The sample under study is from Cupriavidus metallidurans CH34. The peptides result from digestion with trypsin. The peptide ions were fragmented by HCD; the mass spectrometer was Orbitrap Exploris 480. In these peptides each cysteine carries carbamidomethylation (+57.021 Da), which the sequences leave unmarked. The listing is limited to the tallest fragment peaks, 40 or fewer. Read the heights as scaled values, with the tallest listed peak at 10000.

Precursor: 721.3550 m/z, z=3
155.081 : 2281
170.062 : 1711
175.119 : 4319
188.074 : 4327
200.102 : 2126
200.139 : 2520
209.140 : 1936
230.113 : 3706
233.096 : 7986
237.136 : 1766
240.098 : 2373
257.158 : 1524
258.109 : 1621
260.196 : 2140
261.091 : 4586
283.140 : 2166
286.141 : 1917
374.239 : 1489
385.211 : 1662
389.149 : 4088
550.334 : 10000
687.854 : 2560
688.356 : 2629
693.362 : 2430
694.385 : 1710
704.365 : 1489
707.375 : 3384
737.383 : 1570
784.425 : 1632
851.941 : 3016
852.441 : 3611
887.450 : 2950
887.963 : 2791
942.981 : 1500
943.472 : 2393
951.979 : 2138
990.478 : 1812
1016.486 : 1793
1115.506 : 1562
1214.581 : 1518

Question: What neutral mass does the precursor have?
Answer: Subtract 1.00728 from the m/z and multiply the result by 3: 2161.043 Da.

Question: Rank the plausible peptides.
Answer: MEQATQVVERPADGFENIK, probability 99%

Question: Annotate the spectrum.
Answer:
y2+	260.20
y3+	374.24
y6+	707.38
y9+	990.48
y12++	687.85
y13++	737.38
y15++	851.94
y16++	887.45
b2+	261.09
b3+	389.15
y17-NH3++	942.98
a2+	233.10
y12++ 13C	688.36
y15++ 13C	852.44